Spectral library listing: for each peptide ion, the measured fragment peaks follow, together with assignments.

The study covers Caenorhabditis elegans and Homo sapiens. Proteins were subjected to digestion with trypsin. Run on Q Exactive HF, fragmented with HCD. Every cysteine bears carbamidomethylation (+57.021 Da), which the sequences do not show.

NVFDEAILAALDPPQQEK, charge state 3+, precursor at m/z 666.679
141.102[5]
147.113[4] = y1
157.134[6] = int(AI-CO)
169.098[6]
185.128[8] = int(AI)
186.124[37] = a2
187.108[3]
201.124[5] = int(LD-CO)
214.119[14] = b2
226.119[3] = int(PQ)
229.118[4] = int(LD)
255.145[3]
262.118[6]
263.100[3]
300.155[5] = int(ALD)
316.114[7] = int(DEA)
323.168[3]
354.177[3] = int(PQQ)
361.187[3] = b3
363.692[21] = y6(2+)
386.206[3] = y3-H2O
387.192[4]
392.144[4] = int(FDE)
451.230[5] = int(PPQQ)
463.183[7] = int(FDEA)
515.246[4] = y4-NH3
532.272[3] = y4
576.267[3]
580.274[6] = int(PPQQE)
598.282[8]
629.327[20] = y5
659.263[3] = b6-NH3
676.294[13] = b6
708.371[5] = y6-H2O
709.358[3] = y6-NH3
726.379[100] = y6
772.354[4] = b7-NH3
789.379[11] = b7
841.410[6] = y7
902.461[3] = b8
Estimated confidence: confident, 99%

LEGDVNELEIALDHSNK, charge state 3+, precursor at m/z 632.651
131.118[34]
136.076[99]
147.113[49] = y1
150.059[26]
175.119[44]
183.113[20]
185.165[31]
197.128[27]
199.107[22]
200.140[68]
201.123[39]
215.139[100] = a2
225.123[26] = b2-H2O
227.103[32]
228.135[22]
233.128[43]
239.103[20]
242.150[77]
243.133[51] = b2
244.092[32]
251.105[23]
260.197[27]
261.124[21]
336.158[42]
433.220[47]
485.248[42] = y4
526.804[40]
600.275[44] = y5
713.362[34] = y6
784.398[47] = y7
820.436[25]
826.509[27]
839.416[23]
851.425[28]
897.483[32] = y8
910.447[50]
935.473[21]
1023.537[49]
1026.529[34] = y9
1036.519[50]
Estimated confidence: confident, 99%